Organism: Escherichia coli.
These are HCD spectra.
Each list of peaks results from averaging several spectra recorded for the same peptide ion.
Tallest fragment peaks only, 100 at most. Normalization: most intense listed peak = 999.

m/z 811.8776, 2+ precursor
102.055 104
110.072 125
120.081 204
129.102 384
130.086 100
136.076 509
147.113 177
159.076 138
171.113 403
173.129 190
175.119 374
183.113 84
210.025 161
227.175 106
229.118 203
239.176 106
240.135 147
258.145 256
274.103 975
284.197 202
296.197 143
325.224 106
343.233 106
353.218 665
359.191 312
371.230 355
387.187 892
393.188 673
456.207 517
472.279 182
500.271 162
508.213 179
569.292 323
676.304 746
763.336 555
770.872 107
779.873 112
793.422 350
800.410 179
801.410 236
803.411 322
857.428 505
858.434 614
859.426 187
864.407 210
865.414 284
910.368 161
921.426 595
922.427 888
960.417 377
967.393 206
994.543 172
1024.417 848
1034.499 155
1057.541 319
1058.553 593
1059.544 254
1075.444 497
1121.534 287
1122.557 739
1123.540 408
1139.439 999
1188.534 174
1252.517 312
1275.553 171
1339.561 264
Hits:
1. IGLSLDGGM[Oxidation]SPADW[Dioxidation]R 0.99
Mods: oxidation on M9 and dioxidation on W14; Molecular formula: C68H107N19O25S; Share of listed intensity explained: 39%; Bonds covered: 12 of 14
Assignments: y_1 = 175.119, y_2 = 393.188, y_3 = 508.213, y_5 = 676.304, y_6 = 763.336, y_7 = 910.368, y_8 = 967.393, y_9 = 1024.417, y_10 = 1139.439, y_11 = 1252.517, y_12 = 1339.561, b_2 = 171.113, b_3 = 284.197, b_4 = 371.230, y_9-64 = 960.417, y_10-64 = 1075.444, y_11-64 = 1188.534, y_12-64 = 1275.553, b_4-18 = 353.218, a_4 = 343.233, prec-64^2 = 779.873, GLS-18 internal = 240.135, GLS internal = 258.145